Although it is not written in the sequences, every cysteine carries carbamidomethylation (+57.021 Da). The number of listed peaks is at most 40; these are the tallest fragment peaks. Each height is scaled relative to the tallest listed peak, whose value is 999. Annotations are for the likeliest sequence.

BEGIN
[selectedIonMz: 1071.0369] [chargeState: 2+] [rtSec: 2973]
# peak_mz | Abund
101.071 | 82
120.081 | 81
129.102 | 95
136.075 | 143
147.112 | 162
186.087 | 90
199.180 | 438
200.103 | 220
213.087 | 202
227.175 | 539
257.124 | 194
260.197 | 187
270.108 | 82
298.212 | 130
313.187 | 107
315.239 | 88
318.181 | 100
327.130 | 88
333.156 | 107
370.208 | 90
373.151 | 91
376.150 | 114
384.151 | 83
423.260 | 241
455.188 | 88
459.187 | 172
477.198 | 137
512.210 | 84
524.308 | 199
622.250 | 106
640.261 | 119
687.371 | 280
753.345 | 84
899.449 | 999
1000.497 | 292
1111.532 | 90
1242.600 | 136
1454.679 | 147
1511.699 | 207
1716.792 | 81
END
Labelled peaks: imm. Q 101.07, imm. F 120.08, y1-H2O 129.10, imm. Y 136.08, y1 147.11, internal QG 186.09, a2 199.18, internal AQ 200.10, internal PD 213.09, b2 227.18, internal AQG 257.12, y2 260.20, internal GPD 270.11, b3 298.21, internal LAQ 313.19, internal PDN 327.13, internal QGF 333.16, internal LAQG 370.21, internal PDY 376.15, internal GPDN 384.15, y3 423.26, internal PDNQ 455.19, internal TPDY 477.20, y4 524.31, internal PDYTY 640.26, internal PDYTYL 753.35, y8 1000.50, y9-NH3 1111.53, b12 1242.60, b14 1454.68, y13 1511.70
Plausible peptides:
1. ILAQGFGPDNQTPDYTYLK [99%]
PTMs: none
Calculated monoisotopic mass: 2140.0477 Da
Explained intensity: 71%
Bond coverage: 10 of 18
Stretches of unproven order: Q4-F6, G7-Q11, P13-D14

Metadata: Peptides were generated by digestion with trypsin. The peptide ions were fragmented by HCD; the mass spectrometer was Orbitrap Fusion.